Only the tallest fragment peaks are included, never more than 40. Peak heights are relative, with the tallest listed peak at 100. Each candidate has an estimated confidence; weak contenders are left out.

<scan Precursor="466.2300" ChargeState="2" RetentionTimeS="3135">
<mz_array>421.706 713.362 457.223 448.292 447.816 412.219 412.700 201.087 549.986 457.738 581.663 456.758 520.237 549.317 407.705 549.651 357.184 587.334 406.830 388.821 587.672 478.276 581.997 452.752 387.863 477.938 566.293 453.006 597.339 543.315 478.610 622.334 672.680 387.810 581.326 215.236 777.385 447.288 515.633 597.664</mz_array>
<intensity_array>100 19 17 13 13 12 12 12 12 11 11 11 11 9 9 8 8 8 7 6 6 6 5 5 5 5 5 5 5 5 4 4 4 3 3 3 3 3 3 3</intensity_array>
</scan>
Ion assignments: 520.237 = y5; 777.385 = y7; 412.219 = b4; 566.293 = b6; 713.362 = b7; 357.184 = b7++; 421.706 = b8++; 201.087 = y2-H2O; 412.700 = b8-H2O++; 457.223 = prec-H2O++
Best match: GPKEPGFEA (confidence 99%)
PTMs: none; Elemental formula: C42H62N10O14; Matched intensity: 50%; Backbone bonds with an ion: 5 of 8; Species: Homo sapiens; Order taken from the database: G1-P2, K3-E4, P5-G6

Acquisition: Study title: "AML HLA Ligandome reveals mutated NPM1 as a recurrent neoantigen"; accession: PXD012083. Sample species: Homo sapiens. Sample details: material: peripheral blood mononuclear cells; clinical group: acute myeloid leukemia; extract: HLA-bound peptides (immunoprecipitation). No protease step here; the peptides were measured undigested. Spectra were acquired by CID fragmentation.